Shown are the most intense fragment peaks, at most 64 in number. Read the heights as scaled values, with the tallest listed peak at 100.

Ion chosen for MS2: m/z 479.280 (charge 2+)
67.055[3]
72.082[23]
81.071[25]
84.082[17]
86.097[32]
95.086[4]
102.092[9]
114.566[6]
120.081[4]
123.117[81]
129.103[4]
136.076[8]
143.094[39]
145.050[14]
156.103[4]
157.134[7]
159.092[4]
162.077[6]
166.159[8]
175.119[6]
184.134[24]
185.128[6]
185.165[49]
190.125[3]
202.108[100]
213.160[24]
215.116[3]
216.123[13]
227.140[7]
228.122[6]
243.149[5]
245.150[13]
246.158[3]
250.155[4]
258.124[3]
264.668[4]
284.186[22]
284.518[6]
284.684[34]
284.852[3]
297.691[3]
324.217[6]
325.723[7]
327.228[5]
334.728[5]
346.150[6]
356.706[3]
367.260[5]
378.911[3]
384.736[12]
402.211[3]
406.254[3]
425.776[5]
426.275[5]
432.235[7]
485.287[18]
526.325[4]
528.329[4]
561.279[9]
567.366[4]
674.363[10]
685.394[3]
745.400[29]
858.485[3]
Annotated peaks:
72.082: Imm-V
86.097: Imm-L/I
159.092: Imm-W
175.119: y(1)
185.165: a(2)
213.160: b(2)
246.158: y(2)
432.235: y(3)
526.325: b(5)
561.279: y(4)
674.363: y(5)
745.400: y(6)
858.485: y(7)
Proposed sequence: VLALEWAR [confident, 99%]
Monoisotopic mass: 956.5444 Da
Matched intensity: 26%
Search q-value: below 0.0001
Protein: 2,3-dihydro-2,3-dihydroxybenzoate dehydrogenase (mxcC, D8LFB6)
Position in protein: 176-183
Stretches of unproven order: none

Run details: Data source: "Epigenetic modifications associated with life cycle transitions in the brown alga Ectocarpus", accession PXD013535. Origin (species): Ectocarpus siliculosus. The sample: strain: Ec32; material: histones from isolated nuclei; extract: acid-extracted histones, SDS-PAGE gel band, protease digest. Proteolysis was carried out with trypsin. Run on Q Exactive HF-X, fragmented with HCD.